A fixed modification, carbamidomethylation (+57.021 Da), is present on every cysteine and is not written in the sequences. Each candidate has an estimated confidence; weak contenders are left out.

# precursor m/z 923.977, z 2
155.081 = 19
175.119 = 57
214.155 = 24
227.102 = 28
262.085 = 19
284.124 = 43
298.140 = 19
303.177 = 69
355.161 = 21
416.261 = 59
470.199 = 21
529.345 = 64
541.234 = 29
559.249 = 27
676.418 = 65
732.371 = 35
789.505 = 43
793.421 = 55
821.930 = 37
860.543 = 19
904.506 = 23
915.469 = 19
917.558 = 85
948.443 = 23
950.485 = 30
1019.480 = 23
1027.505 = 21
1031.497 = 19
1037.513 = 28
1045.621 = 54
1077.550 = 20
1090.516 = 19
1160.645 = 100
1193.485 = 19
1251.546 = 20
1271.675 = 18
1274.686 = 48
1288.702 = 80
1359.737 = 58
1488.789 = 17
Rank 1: GFGPEAQDQGALFLIQR, confident
Modifications: none | Calculated mass: 1845.9373 Da | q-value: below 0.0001 | Stretches of unproven order: G1-F2
Identified fragments:
155.081 = 19 <internal GP>
175.119 = 57 <y1>
214.155 = 24 <unknown>
227.102 = 28 <internal PE>
262.085 = 19 <unknown>
284.124 = 43 <internal GPE>
298.140 = 19 <internal PEA>
303.177 = 69 <y2>
355.161 = 21 <internal GPEA>
416.261 = 59 <y3>
470.199 = 21 <b5-H2O>
529.345 = 64 <y4>
541.234 = 29 <b6-H2O>
559.249 = 27 <b6>
676.418 = 65 <y5>
732.371 = 35 <unknown>
789.505 = 43 <y6>
793.421 = 55 <y14++>
821.930 = 37 <y15++>
860.543 = 19 <y7>
904.506 = 23 <unknown>
915.469 = 19 <precursor-NH3++>
917.558 = 85 <y8>
948.443 = 23 <unknown>
950.485 = 30 <unknown>
1019.480 = 23 <unknown>
1027.505 = 21 <unknown>
1031.497 = 19 <unknown>
1037.513 = 28 <unknown>
1045.621 = 54 <y9>
1077.550 = 20 <unknown>
1090.516 = 19 <unknown>
1160.645 = 100 <y10>
1193.485 = 19 <unknown>
1251.546 = 20 <unknown>
1271.675 = 18 <y11-NH3>
1274.686 = 48 <unknown>
1288.702 = 80 <y11>
1359.737 = 58 <y12>
1488.789 = 17 <y13>
Looks chimeric with: NM[+15.9949]ITGAAQM[+15.9949]DGAILVCAATDGPMAQTK (3+), giving b2 262.09, y7 732.37, y9 948.44, y10 1019.48, y11 1090.52, b12 1193.49

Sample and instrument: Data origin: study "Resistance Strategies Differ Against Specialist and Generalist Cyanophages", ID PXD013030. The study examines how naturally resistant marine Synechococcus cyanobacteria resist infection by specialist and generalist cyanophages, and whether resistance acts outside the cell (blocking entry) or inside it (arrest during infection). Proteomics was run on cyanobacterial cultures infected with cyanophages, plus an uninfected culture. Conditions of this sample: organism: Synechococcus; treatment: uninfected. The digesting enzyme was trypsin. Note that the data were acquired on Q Exactive with HCD fragmentation.